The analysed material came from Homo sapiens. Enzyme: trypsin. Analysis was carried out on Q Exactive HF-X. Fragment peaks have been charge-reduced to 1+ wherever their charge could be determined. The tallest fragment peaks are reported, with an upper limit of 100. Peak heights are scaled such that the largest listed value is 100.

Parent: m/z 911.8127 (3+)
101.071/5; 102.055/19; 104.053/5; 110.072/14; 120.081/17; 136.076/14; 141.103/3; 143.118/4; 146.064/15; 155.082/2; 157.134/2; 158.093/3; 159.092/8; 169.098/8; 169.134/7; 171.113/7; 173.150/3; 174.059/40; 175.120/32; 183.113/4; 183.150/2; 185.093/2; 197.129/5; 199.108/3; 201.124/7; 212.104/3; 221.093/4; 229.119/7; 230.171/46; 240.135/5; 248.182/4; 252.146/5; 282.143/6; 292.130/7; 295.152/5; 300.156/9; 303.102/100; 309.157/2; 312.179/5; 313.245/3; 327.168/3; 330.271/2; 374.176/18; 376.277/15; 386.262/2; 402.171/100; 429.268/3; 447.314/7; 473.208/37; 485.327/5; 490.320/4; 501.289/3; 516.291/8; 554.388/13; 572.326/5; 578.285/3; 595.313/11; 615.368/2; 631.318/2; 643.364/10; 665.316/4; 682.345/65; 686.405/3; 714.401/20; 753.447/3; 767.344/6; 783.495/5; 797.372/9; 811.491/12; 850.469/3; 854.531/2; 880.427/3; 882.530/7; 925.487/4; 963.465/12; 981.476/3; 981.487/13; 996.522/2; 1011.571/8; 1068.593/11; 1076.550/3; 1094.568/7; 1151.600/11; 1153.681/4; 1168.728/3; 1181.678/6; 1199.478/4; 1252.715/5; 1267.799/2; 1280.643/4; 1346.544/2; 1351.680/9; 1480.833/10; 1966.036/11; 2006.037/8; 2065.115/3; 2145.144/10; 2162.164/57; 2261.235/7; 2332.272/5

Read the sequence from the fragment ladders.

The precursor, m/z 911.8127 with charge state 3+, has neutral mass 2732.416 Da.

y series, C-terminal end first, starting from the mass of water plus a proton (19.018):
y1 175.120: +156.102 = R
y2 312.179: +137.059 = H
y4 595.313: +283.134 = perhaps P + W (order unknown)
y5 682.345: +87.032 = S
y6 797.372: +115.027 = D
y8 981.487: +184.115 = perhaps A + L/I (order unknown)
y9 1094.568: +113.081 = L/I
y10 1151.600: +57.032 = G
y11 1280.643: +129.043 = E
y12 1351.680: +71.037 = A
y? 1966.036: +614.356 = a gap that this step does not resolve
y? 2065.115: +99.079 = V
y? 2162.164: +97.049 = P
y? 2261.235: +99.071 = V
y? 2332.272: +71.037 = A
Last y ion to MH+: 401.15 = a gap that this step does not resolve

b ladder, starting at 1.007 for a proton, read from the N-terminus:
b1 174.059: +173.052 = M with the terminal +42.01
b2 303.102: +129.043 = E
b3 402.171: +99.069 = V
b4 473.208: +71.037 = A

Reading, N- to C-terminus: [Acetyl]-MEVAVPV<614.356>AEGL<184.115>DS<283.134>HR (unresolved stretches are given as masses). Any L could be I.

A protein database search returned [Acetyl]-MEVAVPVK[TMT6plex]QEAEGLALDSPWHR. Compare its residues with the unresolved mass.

K[TMT6plex]QE accounts for the 614.356 gap (calc. 614.359).
AL accounts for the 184.115 gap (calc. 184.121).
PW accounts for the 283.134 gap (calc. 283.132).
The peptide's calculated mass is 2732.416 Da.

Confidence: secure, 99%
Fragment assignments: {"imm(Q)": 101.071, "imm(E)": 102.055, "imm(M)": 104.053, "imm(H)": 110.072, "int(VA-CO)": 143.118, "a1": 146.064, "y1-NH3": 158.093, "imm(W)": 159.092, "int(VP-CO)": 169.134, "int(VA)": 171.113, "b1": 174.059, "y1": 175.120, "int(SP)": 185.093, "int(VP)": 197.129, "int(EV-CO)": 201.124, "int(EV)": 229.119, "cleaved tag": 230.171, "int(EVA-H2O)": 282.143, "y2-NH3": 295.152, "int(EVA)": 300.156, "b2": 303.102, "y2": 312.179, "a3": 374.176, "b3": 402.171, "b4": 473.208, "int(PVK[TMT6plex])": 554.388, "y4-NH3": 578.285, "y4": 595.313, "int(K[TMT6plex]QE)": 615.368, "y5-NH3": 665.316, "y5": 682.345, "int(K[TMT6plex]QEA)": 686.405, "y6": 797.372, "int(PVK[TMT6plex]QE)": 811.491, "int(PVK[TMT6plex]QEA)": 882.530, "y8": 981.487, "y9": 1094.568, "y10": 1151.600, "y11": 1280.643, "y12": 1351.680, "y15": 1966.036, "y16": 2065.115, "y17-NH3": 2145.144, "y17": 2162.164, "y18": 2261.235, "y19": 2332.272}